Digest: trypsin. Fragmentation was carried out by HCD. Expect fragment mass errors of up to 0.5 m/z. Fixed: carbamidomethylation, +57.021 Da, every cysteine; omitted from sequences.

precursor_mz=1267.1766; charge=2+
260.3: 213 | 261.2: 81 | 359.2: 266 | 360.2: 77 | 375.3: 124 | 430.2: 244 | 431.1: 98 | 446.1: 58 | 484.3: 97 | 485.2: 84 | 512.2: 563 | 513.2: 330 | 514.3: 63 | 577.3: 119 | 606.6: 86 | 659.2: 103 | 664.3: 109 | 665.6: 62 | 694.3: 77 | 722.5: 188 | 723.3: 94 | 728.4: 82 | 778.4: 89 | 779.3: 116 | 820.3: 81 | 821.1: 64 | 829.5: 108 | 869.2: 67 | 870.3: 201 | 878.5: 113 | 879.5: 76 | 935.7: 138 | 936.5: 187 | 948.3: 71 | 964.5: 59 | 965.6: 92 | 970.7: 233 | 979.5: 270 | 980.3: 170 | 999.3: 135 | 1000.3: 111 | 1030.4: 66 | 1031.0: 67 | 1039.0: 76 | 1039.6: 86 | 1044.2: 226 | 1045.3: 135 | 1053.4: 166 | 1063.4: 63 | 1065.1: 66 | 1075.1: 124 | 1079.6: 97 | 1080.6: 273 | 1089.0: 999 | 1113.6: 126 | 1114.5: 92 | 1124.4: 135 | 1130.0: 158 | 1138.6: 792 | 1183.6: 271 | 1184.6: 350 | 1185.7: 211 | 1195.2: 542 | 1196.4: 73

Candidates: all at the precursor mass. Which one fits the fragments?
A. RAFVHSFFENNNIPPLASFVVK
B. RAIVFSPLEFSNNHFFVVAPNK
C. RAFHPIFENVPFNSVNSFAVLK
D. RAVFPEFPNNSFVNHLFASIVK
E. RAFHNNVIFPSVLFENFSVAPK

The answer is C, RAFHPIFENVPFNSVNSFAVLK.

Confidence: 0.99
Matched peaks:
m/z 260.3: y2
m/z 359.2: y3
m/z 360.2: y3 isotope
m/z 375.3: b3
m/z 430.2: y4
m/z 431.1: y4 isotope
m/z 512.2: b4
m/z 577.3: y5
m/z 664.3: y6
m/z 694.3: a6
m/z 722.5: b6
m/z 723.3: b6 isotope
m/z 778.4: y7
m/z 964.5: y9
m/z 1183.6: a10